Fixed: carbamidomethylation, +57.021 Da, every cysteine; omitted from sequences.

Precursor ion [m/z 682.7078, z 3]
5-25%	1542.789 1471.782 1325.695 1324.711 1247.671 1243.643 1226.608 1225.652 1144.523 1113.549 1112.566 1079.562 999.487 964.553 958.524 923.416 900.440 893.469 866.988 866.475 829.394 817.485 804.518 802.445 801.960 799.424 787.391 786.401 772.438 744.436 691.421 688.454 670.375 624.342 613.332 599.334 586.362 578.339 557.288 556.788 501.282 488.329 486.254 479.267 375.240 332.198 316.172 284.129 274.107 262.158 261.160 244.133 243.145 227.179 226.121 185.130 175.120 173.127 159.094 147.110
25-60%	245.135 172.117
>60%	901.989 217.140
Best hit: TGDVLLAEPADFESLLLSR
Conf.: 0.90
Could also be: none found
Mods: none
Molecular formula: C91H148N22O31
Intensity explained: 17%
Measured neutral mass: 2045.102 Da
Order not shown by the fragments: T1-D3, V4-L5, P9-A10, S14-L15
What each peak is: 688.454 is y6, 488.329 is y4, 375.240 is y3, 817.485 is y7, 262.158 is y2, 1247.671 is y11, 274.107 is b3, 624.342 is y11^2, 1079.562 is y9, 799.424 is b8, 486.254 is b5, 599.334 is b6, 1542.789 is y14-H2O, 670.375 is b7, 964.553 is y8, 175.120 is y1

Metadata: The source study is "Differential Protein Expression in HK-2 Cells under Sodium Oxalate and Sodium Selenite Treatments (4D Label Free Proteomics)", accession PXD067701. Sample: Homo sapiens. Conditions of this sample: strain: HK-2; material: cells; treatment: sodium oxalate. The digest was prepared with trypsin. Fragment spectra were generated by HCD and measured on Q Exactive.